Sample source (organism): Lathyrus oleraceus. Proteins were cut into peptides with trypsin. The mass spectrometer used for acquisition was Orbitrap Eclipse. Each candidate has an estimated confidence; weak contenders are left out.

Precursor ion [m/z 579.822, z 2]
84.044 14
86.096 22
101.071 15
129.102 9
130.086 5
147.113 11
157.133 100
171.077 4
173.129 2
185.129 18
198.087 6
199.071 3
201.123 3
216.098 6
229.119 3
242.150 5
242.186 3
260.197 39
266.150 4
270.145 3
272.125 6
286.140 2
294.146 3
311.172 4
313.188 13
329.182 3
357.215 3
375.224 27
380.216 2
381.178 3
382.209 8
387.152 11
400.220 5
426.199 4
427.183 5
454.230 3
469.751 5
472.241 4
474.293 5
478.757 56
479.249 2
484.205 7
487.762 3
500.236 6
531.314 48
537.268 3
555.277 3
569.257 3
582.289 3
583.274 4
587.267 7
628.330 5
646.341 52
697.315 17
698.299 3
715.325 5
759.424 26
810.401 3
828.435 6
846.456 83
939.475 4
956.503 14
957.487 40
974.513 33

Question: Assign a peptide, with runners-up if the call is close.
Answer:
  AIQSLDGVDLK 99%

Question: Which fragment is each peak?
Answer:
imm. Q-NH3 84.044
imm. L/I 86.096
imm. Q 101.071
y1-H2O 129.102
y1-NH3 130.086
y1 147.113
a2 157.133
SL-CO internal 173.129
b2 185.129
QS-H2O internal 198.087
SL internal 201.123
QS internal 216.098
LD internal 229.119
IQ internal 242.150
y2-H2O 242.186
y2 260.197
DGV internal 272.125
LDG internal 286.140
IQS-H2O internal 311.172
b3 313.188
IQS internal 329.182
y3-H2O 357.215
y3 375.224
y7^2+ 380.216
b4-H2O 382.209
DGVD internal 387.152
b4 400.220
y4 474.293
y9-H2O^2+ 478.757
y9-NH3^2+ 479.249
y9^2+ 487.762
y5 531.314
b6 628.330
y6 646.341
y7 759.424
y8 846.456
y9-H2O 956.503
y9-NH3 957.487
y9 974.513

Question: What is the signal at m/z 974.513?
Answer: The peak at m/z 974.513 is y9: the last 9 residues (QSLDGVDLK), charge 1+.

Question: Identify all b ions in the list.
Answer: b2, b3, b4 and b6.

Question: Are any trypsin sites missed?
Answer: No missed sites.

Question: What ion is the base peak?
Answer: m/z 157.133, ion a2, the first 2 residues (AI), charge 1+, minus CO.